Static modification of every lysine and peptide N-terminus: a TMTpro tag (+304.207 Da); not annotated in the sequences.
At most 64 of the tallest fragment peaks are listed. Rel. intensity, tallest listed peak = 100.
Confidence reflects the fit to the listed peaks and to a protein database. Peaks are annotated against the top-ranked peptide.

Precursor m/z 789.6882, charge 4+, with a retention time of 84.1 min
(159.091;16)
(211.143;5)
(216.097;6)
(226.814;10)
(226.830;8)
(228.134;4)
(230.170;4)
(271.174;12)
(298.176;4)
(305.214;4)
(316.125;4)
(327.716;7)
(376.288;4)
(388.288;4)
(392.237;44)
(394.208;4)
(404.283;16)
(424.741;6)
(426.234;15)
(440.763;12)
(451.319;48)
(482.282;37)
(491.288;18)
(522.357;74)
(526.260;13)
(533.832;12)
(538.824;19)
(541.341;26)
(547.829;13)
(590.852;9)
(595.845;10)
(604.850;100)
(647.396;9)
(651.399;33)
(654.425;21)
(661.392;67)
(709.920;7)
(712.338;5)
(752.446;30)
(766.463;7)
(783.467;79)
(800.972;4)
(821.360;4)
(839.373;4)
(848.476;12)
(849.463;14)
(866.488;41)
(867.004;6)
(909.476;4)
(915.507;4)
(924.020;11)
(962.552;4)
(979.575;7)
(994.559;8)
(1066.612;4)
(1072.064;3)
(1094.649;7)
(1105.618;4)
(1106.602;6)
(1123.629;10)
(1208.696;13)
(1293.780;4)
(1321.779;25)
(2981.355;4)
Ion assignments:
| m/z | ion |
|---|---|
| 159.091 | imm W |
| 211.143 | int LP |
| 216.097 | int NT |
| 228.134 | int IN |
| 271.174 | b2 2+ |
| 298.176 | int PLS |
| 305.214 | cleaved tag |
| 316.125 | int SNN |
| 327.716 | b3 2+ |
| 376.288 | a1 |
| 392.237 | b4 2+ |
| 404.283 | b1 |
| 424.741 | y5-H2O 2+ |
| 426.234 | int PTIN |
| 440.763 | b5 2+ |
| 451.319 | y1 |
| 482.282 | b6-H2O 2+ |
| 491.288 | b6 2+ |
| 522.357 | y2 |
| 526.260 | int PLSNN |
| 538.824 | b7-H2O 2+ |
| 541.341 | b2 |
| 547.829 | b7 2+ |
| 595.845 | b8-H2O 2+ |
| 604.850 | b8 2+ |
| 651.399 | y3 |
| 654.425 | b3 |
| 661.392 | b9 2+ |
| 709.920 | b10 2+ |
| 712.338 | int PLSNNW |
| 752.446 | y4 |
| 766.463 | b11 2+ |
| 783.467 | b4 |
| 800.972 | b12-H2O 2+ |
| 848.476 | y5-H2O |
| 849.463 | y5-NH3 |
| 866.488 | y5 |
| 867.004 | b13 2+ |
| 909.476 | y14-NH3 2+ |
| 915.507 | b14-NH3 2+ |
| 924.020 | b14 2+ |
| 962.552 | y6-NH3 |
| 979.575 | y6 |
| 1066.612 | y7 |
| 1094.649 | b7 |
| 1105.618 | y8-H2O |
| 1106.602 | y8-NH3 |
| 1123.629 | y8 |
| 1208.696 | b8 |
| 1293.780 | a9 |
| 1321.779 | b9 |
Assignment: VHLEPTINLPLSNNWGSINTEAK, probability 99%
PTMs: only the fixed ones
Matched intensity: 92%

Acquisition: The proteins had been digested by trypsin. The instrument in this experiment was Orbitrap Fusion Lumos.